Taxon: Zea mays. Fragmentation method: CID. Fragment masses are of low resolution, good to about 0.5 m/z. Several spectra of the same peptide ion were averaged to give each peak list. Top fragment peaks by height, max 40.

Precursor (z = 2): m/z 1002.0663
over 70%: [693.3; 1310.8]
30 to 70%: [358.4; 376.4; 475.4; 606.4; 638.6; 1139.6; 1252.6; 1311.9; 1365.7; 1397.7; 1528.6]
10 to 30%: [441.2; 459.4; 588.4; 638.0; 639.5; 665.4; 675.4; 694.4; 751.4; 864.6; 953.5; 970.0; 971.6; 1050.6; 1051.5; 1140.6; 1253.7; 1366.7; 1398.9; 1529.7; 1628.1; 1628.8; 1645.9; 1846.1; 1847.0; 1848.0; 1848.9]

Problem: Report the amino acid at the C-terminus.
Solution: K = lysine.

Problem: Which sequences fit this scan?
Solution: (tmt)-QTFSPYGELLYVK(tmt) - confident, 99%

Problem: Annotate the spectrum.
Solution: 358.4 is b1 or y1-H2O | 376.4 is y1 | 441.2 is b2-H2O | 459.4 is b2 | 475.4 is y2 | 588.4 is b3-H2O | 606.4 is b3 | 638.6 is y3 | 639.5 is y3 iso1 | 665.4 is a4 | 675.4 is b4-H2O | 693.3 is b4 | 694.4 is b4 iso1 | 751.4 is y4 | 864.6 is y5 | 953.5 is b6 | 1050.6 is y7 | 1051.5 is y7 iso1 | 1139.6 is b8 | 1140.6 is b8 iso1 | 1252.6 is b9 | 1253.7 is b9 iso1 | 1310.8 is y9 | 1311.9 is y9 iso1 | 1365.7 is b10 | 1366.7 is b10 iso1 | 1397.7 is y10 | 1398.9 is y10 iso1 | 1528.6 is b11 | 1529.7 is b11 iso1 | 1628.1 is b12 or y12-H2O | 1628.8 is y12-NH3 | 1645.9 is y12

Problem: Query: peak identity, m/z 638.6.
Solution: At m/z 638.6: y3, corresponding to the last 3 residues (YVK), charge 1+.

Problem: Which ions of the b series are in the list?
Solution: b2, b3, b4, b6, b8, b9, b10 and b11.

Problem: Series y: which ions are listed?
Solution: y1, y2, y3, y4, y5, y7, y9, y10 and y12.